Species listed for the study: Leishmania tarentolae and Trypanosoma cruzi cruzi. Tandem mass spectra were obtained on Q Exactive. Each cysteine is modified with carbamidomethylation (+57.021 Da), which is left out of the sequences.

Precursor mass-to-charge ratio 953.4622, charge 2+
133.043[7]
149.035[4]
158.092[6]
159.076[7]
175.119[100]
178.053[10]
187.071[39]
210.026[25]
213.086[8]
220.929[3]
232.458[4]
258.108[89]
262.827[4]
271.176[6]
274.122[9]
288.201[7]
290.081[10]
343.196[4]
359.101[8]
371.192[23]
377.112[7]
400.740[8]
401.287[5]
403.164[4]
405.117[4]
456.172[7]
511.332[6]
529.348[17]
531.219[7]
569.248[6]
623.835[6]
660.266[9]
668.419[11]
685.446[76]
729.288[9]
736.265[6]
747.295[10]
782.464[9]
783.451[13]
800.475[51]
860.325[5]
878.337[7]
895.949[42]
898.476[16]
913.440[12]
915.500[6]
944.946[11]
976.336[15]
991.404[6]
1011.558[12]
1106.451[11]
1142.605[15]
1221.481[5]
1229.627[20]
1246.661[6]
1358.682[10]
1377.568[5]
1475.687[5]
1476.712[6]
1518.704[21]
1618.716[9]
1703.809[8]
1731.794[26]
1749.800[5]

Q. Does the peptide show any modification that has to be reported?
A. Yes, as follows: oxidation on M8.

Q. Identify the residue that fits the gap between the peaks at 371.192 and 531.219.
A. Gap 160.027: cysteine (C) with carbamidomethylation, residue mass 160.031.

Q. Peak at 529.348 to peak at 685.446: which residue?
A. The residue matching the gap of 156.098 is arginine (R), residue mass 156.101.

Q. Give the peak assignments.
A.
| m/z | ion |
|---|---|
| 133.043 | imm(C(cam)) |
| 158.092 | y1-NH3 |
| 159.076 | a2 |
| 175.119 | y1 |
| 187.071 | b2 |
| 258.108 | b3 |
| 271.176 | y2-NH3 |
| 274.122 | internal LC |
| 288.201 | y2 |
| 290.081 | internal CE |
| 343.196 | a4 |
| 371.192 | b4 |
| 401.287 | y3 |
| 403.164 | internal LCE |
| 511.332 | y4-H2O |
| 529.348 | y4 |
| 531.219 | b5 |
| 623.835 | y10++ |
| 660.266 | b6 |
| 668.419 | y5-NH3 |
| 685.446 | y5 |
| 782.464 | y6-H2O |
| 783.451 | y6-NH3 |
| 800.475 | y6 |
| 860.325 | b8-H2O |
| 878.337 | b8 |
| 895.949 | y15++ |
| 898.476 | y7-NH3 |
| 915.500 | y7 |
| 944.946 | prec-NH3++ |
| 1011.558 | y8-NH3 |
| 1106.451 | b10 |
| 1221.481 | b11 |
| 1229.627 | y10-NH3 |
| 1246.661 | y10 |
| 1358.682 | y11-NH3 |
| 1377.568 | b12 |
| 1518.704 | y12-NH3 |
| 1618.716 | b14 |
| 1703.809 | a15 |
| 1731.794 | b15 |

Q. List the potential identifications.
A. DAALCEAM(+15.99)LDDRQLLR [very strong]